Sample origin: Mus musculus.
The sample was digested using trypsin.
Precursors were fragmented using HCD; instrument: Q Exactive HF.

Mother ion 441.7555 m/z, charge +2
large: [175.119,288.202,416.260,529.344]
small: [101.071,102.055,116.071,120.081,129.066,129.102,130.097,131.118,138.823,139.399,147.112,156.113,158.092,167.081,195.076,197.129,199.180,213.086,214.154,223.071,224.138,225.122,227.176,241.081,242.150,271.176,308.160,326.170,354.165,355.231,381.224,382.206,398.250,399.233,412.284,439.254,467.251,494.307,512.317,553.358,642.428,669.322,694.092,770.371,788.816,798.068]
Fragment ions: 175.12: y1 +R, 288.20: y2 +L, 416.26: y3 +Q, 529.34: y4 +L, 642.43: y5 +L, 241.08: b2 +(pyro)-QE, 354.17: b3 +L, 467.25: b4 +L, 158.09: y1-NH3, 271.18: y2-NH3, 398.25: y3-H2O, 399.23: y3-NH3, 512.32: y4-NH3, 223.07: b2-H2O, 213.09: a2, 326.17: a3, 439.25: a4, 199.18: int LL-CO, 214.15: int LQ-CO, 227.18: int LL, 242.15: int LQ, 355.23: int LLQ, 101.07: Q immonium, 102.06: E immonium
First choice: (pyro)-QELLQLR 99%
Modifications: cyclisation to pyroglutamate on the N-terminus | Formula: C39H67N11O12 | Monoisotopic mass: 881.4971 Da | Precursor mass error: -0.7 ppm | Matched intensity: 87% | Precursor neutral mass: 881.496 Da